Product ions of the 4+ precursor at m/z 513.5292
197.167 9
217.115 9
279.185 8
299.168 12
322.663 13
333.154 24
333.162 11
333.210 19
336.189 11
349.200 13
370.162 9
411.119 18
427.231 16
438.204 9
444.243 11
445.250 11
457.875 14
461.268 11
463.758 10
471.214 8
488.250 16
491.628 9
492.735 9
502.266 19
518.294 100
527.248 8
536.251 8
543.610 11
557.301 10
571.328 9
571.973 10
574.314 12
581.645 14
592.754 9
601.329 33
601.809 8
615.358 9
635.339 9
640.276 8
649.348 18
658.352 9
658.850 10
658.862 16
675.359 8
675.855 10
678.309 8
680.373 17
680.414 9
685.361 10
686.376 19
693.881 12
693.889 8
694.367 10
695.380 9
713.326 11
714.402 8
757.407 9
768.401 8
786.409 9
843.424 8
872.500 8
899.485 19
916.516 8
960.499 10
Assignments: 217.12 y2-NH3, 299.17 b3, 333.15 FGQ internal, 333.21 y3, 444.24 y4-NH3, 461.27 y4, 518.29 y5, 601.33 b6, 649.35 b20^3, 658.35 b7, 685.36 b15-NH3^2, 693.88 b15^2, 768.40 b8-H2O, 786.41 b8, 899.49 b9
Proposed sequence: GQLKSSGQLKSGGSAFGQVKS
Conf.: very high, 99%
Next best: none in contention
PTMs: none; Precursor mass error: +3.4 ppm; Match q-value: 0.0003; Measured neutral mass: 2050.088 Da; Order not shown by the fragments: G1-L3, K4-S6, K10-A15, V19-K20

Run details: Organism(s): Mus musculus. Conditions of this sample: material: muscle; extract: endogenous peptide extract. Keep in mind that nobody digested this sample with a protease before measuring it. The mass spectrometer used for acquisition was timsTOF HT.